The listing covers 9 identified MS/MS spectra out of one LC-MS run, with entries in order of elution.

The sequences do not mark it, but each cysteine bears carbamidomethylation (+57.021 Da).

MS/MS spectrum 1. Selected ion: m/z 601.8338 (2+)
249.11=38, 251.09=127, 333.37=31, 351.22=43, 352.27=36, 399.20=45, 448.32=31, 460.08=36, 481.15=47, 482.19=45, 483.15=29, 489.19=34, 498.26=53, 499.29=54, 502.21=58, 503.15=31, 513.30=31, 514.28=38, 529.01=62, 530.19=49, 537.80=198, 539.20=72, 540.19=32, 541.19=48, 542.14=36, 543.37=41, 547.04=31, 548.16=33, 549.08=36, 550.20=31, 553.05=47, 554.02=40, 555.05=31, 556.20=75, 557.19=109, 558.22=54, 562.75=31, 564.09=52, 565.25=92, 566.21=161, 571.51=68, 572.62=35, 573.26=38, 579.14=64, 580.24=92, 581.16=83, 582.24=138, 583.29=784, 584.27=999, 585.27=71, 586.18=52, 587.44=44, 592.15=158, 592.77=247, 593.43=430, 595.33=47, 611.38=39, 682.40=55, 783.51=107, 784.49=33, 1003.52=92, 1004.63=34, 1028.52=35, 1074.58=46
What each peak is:
parent-H2O++: 592.77
y10++: 537.80
b6: 592.15
y7: 783.51
y9: 1003.52
y6: 682.40
y4: 498.26
y10: 1074.58
y3: 399.20
y5: 611.38
b10: 1028.52
y9 M+1: 1004.63
y7 M+1: 784.49
Match: KAGYTAIVSHR
Estimated confidence: 0.99
Precursor error: -3.1 ppm
Residues whose order the peaks leave open: G3-Y4, S9-H10

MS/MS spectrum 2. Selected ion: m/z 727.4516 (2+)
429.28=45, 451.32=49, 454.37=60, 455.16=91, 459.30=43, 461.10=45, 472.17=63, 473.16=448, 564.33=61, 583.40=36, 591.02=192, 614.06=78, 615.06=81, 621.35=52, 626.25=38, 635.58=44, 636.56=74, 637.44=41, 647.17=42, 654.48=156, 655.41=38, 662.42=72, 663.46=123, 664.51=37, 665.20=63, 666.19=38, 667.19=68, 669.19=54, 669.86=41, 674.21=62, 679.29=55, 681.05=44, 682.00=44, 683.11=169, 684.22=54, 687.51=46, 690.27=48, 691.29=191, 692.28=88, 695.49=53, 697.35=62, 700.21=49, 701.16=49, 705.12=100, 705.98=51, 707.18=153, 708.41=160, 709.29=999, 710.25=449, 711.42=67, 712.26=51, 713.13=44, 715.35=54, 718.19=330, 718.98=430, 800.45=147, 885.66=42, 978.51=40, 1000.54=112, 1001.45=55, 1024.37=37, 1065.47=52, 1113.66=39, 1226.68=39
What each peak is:
parent-H2O++: 718.19
b6: 654.48
y7: 800.45
y12++: 663.46
y9: 1000.54
b6-H2O: 636.56
b4: 454.37
y9 M+1: 1001.45
y11: 1226.68
y10: 1113.66
b6 M+1: 655.41
Match: KVILTVPAKDEIK
Estimated confidence: 0.95
Precursor error: -2.0 ppm
Residues whose order the peaks leave open: T5-V6, P7-K13

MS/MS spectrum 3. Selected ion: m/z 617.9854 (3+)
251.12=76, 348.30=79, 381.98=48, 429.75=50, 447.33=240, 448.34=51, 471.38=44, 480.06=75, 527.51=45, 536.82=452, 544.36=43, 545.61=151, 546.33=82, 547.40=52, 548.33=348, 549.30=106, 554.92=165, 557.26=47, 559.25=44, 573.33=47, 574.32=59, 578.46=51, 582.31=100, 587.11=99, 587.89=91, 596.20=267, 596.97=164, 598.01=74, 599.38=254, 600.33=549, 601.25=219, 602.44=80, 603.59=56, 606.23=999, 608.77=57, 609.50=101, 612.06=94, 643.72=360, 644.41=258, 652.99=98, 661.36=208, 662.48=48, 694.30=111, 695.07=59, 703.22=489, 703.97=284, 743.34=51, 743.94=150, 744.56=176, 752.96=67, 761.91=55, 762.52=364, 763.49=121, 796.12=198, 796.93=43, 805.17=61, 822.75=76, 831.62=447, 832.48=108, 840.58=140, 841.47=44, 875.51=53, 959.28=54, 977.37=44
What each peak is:
b11-H2O++: 536.82
y16-H2O++: 831.62
y7: 762.52
b13-H2O++: 643.72
y5: 548.33
b12++: 596.20
y4: 447.33
y6: 661.36
y15-H2O++: 796.12
b15-H2O++: 743.94
y16++: 840.58
y7 M+1: 763.49
y5 M+1: 549.30
b13++: 652.99
y3: 348.30
b15++: 752.96
y15++: 805.17
y8: 875.51
y4 M+1: 448.34
y6 M+1: 662.48
b10: 977.37
b5: 544.36
Match: TAAWNSGTSTLTITVNSK
Estimated confidence: 0.99
Precursor error: -1.6 ppm
Residues whose order the peaks leave open: T1-A2, W4-N5, S6-T10, N16-K18

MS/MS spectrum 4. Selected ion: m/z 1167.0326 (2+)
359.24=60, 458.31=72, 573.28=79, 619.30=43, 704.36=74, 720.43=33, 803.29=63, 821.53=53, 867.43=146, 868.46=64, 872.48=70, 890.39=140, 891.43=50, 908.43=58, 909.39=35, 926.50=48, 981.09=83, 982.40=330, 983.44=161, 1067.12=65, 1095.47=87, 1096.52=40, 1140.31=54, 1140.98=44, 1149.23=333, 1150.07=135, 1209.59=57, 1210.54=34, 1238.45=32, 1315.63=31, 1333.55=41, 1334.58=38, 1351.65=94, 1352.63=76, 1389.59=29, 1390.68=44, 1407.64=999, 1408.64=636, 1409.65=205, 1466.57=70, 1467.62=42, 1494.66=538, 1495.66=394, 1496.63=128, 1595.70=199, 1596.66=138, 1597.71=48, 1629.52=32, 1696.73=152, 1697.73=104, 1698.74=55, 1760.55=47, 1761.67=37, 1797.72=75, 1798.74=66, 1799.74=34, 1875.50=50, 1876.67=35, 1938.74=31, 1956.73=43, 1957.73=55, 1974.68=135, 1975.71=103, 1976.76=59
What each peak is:
y12: 1407.64
y12 M+1: 1408.64
y13: 1494.66
y13 M+1: 1495.66
y8: 982.40
y14: 1595.70
y8 M+1: 983.44
y15: 1696.73
y7: 867.43
y16-H2O++: 890.39
y14 M+1: 1596.66
b18: 1974.68
y15 M+1: 1697.73
b18 M+1: 1975.71
b13: 1351.65
y9: 1095.47
y17++: 981.09
y5: 573.28
b13 M+1: 1352.63
y16: 1797.72
y6: 704.36
y4: 458.31
b14: 1466.57
y16 M+1: 1798.74
y19++: 1067.12
y7 M+1: 868.46
y3: 359.24
b9-H2O: 908.43
y10: 1209.59
b9: 926.50
y12-NH3: 1390.68
b18-H2O: 1956.73
b6-H2O: 619.30
b14 M+1: 1467.62
b13-H2O: 1333.55
b7-H2O: 720.43
b12: 1238.45
y12-H2O: 1389.59
Match: ISGDYTTTSPTNIDYMDVSPR
Estimated confidence: 0.99
Precursor error: -1.0 ppm
Residues whose order the peaks leave open: I1-S2, G3-D4, P10-T11, S19-R21

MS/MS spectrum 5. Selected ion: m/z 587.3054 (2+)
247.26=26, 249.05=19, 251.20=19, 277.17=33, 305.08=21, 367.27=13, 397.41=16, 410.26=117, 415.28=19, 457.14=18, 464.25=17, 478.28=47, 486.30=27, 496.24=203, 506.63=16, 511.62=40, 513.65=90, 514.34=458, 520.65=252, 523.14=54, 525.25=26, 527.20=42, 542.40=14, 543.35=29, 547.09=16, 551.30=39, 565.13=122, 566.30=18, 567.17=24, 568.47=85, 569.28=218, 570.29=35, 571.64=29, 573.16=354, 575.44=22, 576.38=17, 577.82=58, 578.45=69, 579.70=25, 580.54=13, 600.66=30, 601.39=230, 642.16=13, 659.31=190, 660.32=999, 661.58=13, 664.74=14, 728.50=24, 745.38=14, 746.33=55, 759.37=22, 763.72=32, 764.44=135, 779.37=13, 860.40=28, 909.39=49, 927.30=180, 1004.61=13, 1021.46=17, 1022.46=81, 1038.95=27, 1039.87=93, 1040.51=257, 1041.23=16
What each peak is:
y5: 660.32
b5: 514.34
y4: 573.16
b9: 1040.51
b6: 601.39
b5-H2O: 496.24
b7: 764.44
y3: 410.26
b9-H2O: 1022.46
parent-H2O++: 578.45
b7-H2O: 746.33
b8-H2O: 909.39
y7: 860.40
a5: 486.30
y2: 247.26
y6: 759.37
Match: IVTTVSYYLD
Estimated confidence: 0.99
Precursor error: -0.2 ppm
Residues whose order the peaks leave open: I1-T3

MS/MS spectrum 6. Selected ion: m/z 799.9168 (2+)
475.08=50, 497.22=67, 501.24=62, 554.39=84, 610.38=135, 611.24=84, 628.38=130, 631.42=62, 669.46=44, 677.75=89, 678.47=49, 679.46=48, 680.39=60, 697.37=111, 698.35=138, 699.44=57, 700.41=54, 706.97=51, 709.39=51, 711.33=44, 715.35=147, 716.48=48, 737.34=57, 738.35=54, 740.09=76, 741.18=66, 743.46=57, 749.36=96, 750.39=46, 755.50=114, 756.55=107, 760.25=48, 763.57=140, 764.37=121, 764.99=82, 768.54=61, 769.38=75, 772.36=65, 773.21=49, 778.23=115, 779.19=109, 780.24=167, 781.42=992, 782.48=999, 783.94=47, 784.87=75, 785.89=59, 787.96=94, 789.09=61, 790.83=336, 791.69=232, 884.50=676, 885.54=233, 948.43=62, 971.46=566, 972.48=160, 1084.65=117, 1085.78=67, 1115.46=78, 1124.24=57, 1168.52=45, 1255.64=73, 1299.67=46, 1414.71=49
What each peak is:
y8: 884.50
y9: 971.46
parent-H2O++: 790.83
y8 M+1: 885.54
y9 M+1: 972.48
b7: 715.35
b7-NH3: 698.35
b6-H2O: 610.38
b6 or y12++: 628.38
y10: 1084.65
b7-H2O: 697.37
y13++: 677.75
y7-H2O: 769.38
y12: 1255.64
y10 M+1: 1085.78
b5-H2O: 497.22
y5: 631.42
b7-NH3 M+1: 699.44
b7 M+1: 716.48
Match: EDVGNLSPGVEEILK
Estimated confidence: 0.90
Precursor error: -0.5 ppm
Residues whose order the peaks leave open: E1-D2, G4-N5, P8-V10, E11-K15

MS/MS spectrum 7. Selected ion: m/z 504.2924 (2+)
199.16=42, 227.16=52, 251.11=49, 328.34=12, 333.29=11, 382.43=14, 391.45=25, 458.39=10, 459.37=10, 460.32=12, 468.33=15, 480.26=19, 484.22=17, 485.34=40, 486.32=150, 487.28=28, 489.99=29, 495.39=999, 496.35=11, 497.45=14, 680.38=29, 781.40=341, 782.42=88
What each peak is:
parent-H2O++: 495.39
y7: 781.40
y7 M+1: 782.42
b2: 227.16
a2: 199.16
y6: 680.38
y7++: 391.45
Match: LLTSIFGEK
Estimated confidence: 0.98
Precursor error: +0.3 ppm
Residues whose order the peaks leave open: S4-K9

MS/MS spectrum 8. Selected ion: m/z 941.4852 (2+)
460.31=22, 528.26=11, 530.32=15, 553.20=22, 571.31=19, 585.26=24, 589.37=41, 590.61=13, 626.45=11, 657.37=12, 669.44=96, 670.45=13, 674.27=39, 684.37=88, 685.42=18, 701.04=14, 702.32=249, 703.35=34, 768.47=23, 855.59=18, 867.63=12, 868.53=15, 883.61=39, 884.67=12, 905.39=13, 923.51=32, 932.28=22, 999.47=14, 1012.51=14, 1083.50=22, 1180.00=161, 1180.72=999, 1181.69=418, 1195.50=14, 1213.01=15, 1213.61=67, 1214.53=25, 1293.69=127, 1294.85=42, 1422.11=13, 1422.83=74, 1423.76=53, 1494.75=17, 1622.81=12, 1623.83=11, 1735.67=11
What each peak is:
y11: 1180.72
y11 M+1: 1181.69
b7: 702.32
y12: 1293.69
y6: 669.44
b7-H2O: 684.37
y13: 1422.83
b12: 1213.61
b14: 1423.76
y12 M+1: 1294.85
b6: 589.37
y8: 883.61
a7: 674.27
b7 M+1: 703.35
b12 M+1: 1214.53
y7: 768.47
b5: 460.31
b6-H2O: 571.31
b7-H2O M+1: 685.42
b15: 1494.75
b10: 999.47
y6 M+1: 670.45
b16: 1622.81
y8 M+1: 884.67
b16 M+1: 1623.83
Match: GDMGVEIPAEDVPIAQLK
Estimated confidence: 0.99
Precursor error: +0.3 ppm
Residues whose order the peaks leave open: G1-V5, P8-E10, P13-I14, L17-K18

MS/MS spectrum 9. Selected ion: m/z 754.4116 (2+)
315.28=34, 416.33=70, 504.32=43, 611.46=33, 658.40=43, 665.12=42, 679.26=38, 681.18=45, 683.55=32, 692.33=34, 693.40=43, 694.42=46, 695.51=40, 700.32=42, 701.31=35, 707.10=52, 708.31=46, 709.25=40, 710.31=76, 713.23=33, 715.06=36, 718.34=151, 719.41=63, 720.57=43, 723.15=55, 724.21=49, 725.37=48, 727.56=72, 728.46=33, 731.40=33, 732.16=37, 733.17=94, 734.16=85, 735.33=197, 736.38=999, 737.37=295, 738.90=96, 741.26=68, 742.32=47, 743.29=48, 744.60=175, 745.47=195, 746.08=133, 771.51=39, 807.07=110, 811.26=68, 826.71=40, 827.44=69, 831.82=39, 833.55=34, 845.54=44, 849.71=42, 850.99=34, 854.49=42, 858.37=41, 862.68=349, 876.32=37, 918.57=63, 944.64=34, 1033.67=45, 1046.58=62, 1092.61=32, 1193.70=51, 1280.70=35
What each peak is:
parent-H2O++: 745.47
y4: 416.33
y8: 918.57
y10: 1046.58
y6: 658.40
y7: 771.51
y12: 1280.70
b8-NH3: 833.55
b10: 1092.61
Match: INSFGAFIELTPAK
Estimated confidence: 0.99
Precursor error: +0.3 ppm
Residues whose order the peaks leave open: I1-N2, S3-F4, G5-A6, E9-L10, T11-K14

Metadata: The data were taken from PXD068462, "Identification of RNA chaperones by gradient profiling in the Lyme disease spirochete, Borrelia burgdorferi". The sample was obtained from Borreliella burgdorferi. Experimental condition: run type: fraction series; strain: B31-5A4; material: cell lysate; medium: BSK-II medium; extract: glycerol gradient 10-40% fraction; fraction: fraction 5. The peptides result from digestion with trypsin. Spectra were acquired by CID fragmentation; the instrument was LTQ Orbitrap Velos. Fragment masses are of low resolution, good to about 0.5 m/z.